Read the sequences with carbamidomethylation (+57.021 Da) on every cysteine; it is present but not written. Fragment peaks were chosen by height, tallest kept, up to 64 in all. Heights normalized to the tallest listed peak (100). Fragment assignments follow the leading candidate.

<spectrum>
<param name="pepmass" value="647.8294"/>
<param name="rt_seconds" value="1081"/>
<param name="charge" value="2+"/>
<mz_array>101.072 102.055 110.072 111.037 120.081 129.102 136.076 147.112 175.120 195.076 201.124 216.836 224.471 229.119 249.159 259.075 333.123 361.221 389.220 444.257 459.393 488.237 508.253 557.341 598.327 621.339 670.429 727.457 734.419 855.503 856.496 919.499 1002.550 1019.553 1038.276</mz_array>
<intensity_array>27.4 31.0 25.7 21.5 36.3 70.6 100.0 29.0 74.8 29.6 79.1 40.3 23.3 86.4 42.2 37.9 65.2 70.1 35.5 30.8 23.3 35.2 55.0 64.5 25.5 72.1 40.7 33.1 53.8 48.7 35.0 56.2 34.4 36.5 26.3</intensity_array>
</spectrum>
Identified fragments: y1 at 175.12 | y3 at 361.22 | y4 at 508.25 | y5 at 621.34 | y6 at 734.42 | y8 at 919.50 | b2 at 229.12 | y4-CH4SO at 444.26 | y5-CH4SO at 557.34 | y6-CH4SO at 670.43 | y8-CH4SO at 855.50 | a2 at 201.12 | internal M(ox)GQ at 333.12 | imm(Q) at 101.07 | imm(E) at 102.06
Peptide: VEM(ox)GQIIM(ox)SVR (99%)
Modifications: oxidation on M3 and oxidation on M8
Molecular formula: C53H95N15O18S2
Theoretical neutral mass: 1293.6421 Da
Intensity explained: 54%
Bond coverage: 7 of 10
Measured neutral mass: 1293.644 Da

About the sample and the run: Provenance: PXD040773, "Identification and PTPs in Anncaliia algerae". Sample origin: Anncaliia algerae. Conditions of this sample: material: purified polar tubes from germinated spores; extract: total extract: 2.5% SDS with 100 mM DTT. Cleavage enzyme: trypsin. MS instrument: Q Exactive HF | fragmentation: HCD.